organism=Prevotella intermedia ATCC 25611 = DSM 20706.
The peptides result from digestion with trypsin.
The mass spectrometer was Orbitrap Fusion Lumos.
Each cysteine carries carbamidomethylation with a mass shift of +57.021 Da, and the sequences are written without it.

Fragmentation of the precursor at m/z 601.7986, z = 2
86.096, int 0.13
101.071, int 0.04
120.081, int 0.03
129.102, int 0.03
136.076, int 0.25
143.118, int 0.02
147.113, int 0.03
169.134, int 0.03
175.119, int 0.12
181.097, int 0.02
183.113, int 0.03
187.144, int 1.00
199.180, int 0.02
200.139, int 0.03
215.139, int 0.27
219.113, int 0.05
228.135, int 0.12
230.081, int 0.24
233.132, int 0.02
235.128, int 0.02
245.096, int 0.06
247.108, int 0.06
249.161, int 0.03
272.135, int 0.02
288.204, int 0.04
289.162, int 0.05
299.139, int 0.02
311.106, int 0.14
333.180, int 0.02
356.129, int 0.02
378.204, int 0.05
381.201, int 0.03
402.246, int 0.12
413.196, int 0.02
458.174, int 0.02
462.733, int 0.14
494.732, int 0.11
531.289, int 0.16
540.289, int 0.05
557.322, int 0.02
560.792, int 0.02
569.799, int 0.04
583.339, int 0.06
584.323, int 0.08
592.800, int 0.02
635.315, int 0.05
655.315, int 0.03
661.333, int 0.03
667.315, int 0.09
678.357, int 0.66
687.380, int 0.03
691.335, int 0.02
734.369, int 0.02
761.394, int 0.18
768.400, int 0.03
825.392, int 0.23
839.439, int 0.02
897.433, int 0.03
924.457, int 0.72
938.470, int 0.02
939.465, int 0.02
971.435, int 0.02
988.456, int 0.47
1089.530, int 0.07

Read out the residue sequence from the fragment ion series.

The neutral mass calculated from the precursor m/z 601.7986 and charge 2+ is 1201.583 Da.

y-ion series, C-terminus onward, starting at 19.018 (water plus a proton):
y1 175.119: +156.101 = R
y2 289.162: +114.043 = N
y3 402.246: +113.084 = L/I
y4 531.289: +129.043 = E
y5 678.357: +147.068 = F
y6 825.392: +147.035 = M(+15.99)
y7 988.456: +163.064 = Y
From the final y ion to the full peptide (MH+): 214.13 = a gap, perhaps L/I + T

b series, reading in from the N-terminus, initial value a proton (1.007):
b2 215.139: +214.132 = a gap, perhaps L/I + T
b3 378.204: +163.065 = Y

That gives {214.132}YM[+15.9949]FELNR; these steps do not settle the rest. Mass does not tell L from I, so L stands for either.

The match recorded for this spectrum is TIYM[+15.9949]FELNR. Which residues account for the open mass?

214.132 Da is TI, whose residues add up to 214.132.
Total: 1201.580 Da calculated, 1201.583 Da from the precursor.

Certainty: confident
Fragment assignments: y1 at 175.119, y2 at 289.162, y3 at 402.246, y4 at 531.289, y5 at 678.357, y6 at 825.392, y6^2 at 413.196, y7 at 988.456, y7^2 at 494.732, b2 at 215.139, b3 at 378.204, y2-NH3 at 272.135, y5-NH3 at 661.333, y6-CH4SO at 761.394, y6-CH4SO^2 at 381.201, y7-CH4SO at 924.457, y7-NH3 at 971.435, y7-CH4SO^2 at 462.733, a2 at 187.144, precursor-CH4SO^2 at 569.799, int. YM[+15.9949] at 311.106, int. YM[+15.9949]F at 458.174, imm L/I at 86.096, imm F at 120.081, imm Y at 136.076
Probable second peptide in the scan: LNIEPM[+15.9949]YSALDIHDR (3+), giving b2 at 228.135, y4 at 540.289, y5 at 655.315, y6 at 768.400, y7 at 839.439, y9 at 1089.530